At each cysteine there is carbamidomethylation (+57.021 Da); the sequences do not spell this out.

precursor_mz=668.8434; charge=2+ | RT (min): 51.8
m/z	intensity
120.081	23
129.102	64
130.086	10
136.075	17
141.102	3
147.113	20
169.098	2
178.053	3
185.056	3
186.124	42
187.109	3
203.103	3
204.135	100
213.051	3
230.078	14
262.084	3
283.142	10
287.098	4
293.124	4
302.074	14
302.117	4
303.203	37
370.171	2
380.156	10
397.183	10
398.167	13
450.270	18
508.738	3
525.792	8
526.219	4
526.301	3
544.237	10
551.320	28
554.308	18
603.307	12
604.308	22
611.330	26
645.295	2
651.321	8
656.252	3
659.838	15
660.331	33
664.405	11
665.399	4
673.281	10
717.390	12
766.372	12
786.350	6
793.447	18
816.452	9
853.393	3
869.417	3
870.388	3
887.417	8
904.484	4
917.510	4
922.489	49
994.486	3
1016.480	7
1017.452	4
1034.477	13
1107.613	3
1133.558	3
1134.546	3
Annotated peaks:
* 147.113 = y1
* 204.135 = y2
* 303.203 = y3
* 450.270 = y4
* 551.320 = y5
* 664.405 = y6
* 793.447 = y7
* 922.489 = y8
* 525.792 = y9 2+
* 1107.613 = y10
* 554.308 = y10 2+
* 611.330 = y11 2+
* 230.078 = b2
* 287.098 = b3
* 544.237 = b5
* 673.281 = b6
* 887.417 = b8
* 1034.477 = b9
* 1133.558 = b10
* 129.102 = y1-H2O
* 130.086 = y1-NH3
* 186.124 = y2-H2O
* 187.109 = y2-NH3
* 904.484 = y8-H2O
* 213.051 = b2-NH3
* 397.183 = b4-H2O
* 398.167 = b4-NH3
* 656.252 = b6-NH3
* 870.388 = b8-NH3
* 1016.480 = b9-H2O
* 1017.452 = b9-NH3
* 508.738 = b9-H2O 2+
* 659.838 = p-H2O 2+
* 660.331 = p-NH3 2+
* 120.081 = immonium F
Peptide candidates:
1. DNGKEEITFVGK (0.99)
Modifications: none
Mass error: +3.9 ppm
Explained intensity: 77%
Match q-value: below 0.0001
Protein: DUF5640 domain-containing protein (BSQ49_12200, A0A3Q8CYH9)
Species: Liquorilactobacillus hordei
Measured neutral mass: 1335.672 Da
Order not fixed by the main ion series: none

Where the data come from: Sample details: organism: Liquorilactobacillus hordei; strain: TMW 1.1822; material: whole culture cells; treatment: none (single culture); time: 10 hour; medium: water kefir medium. The peptides result from digestion with trypsin. MS instrument: Q Exactive HF | fragmentation: HCD.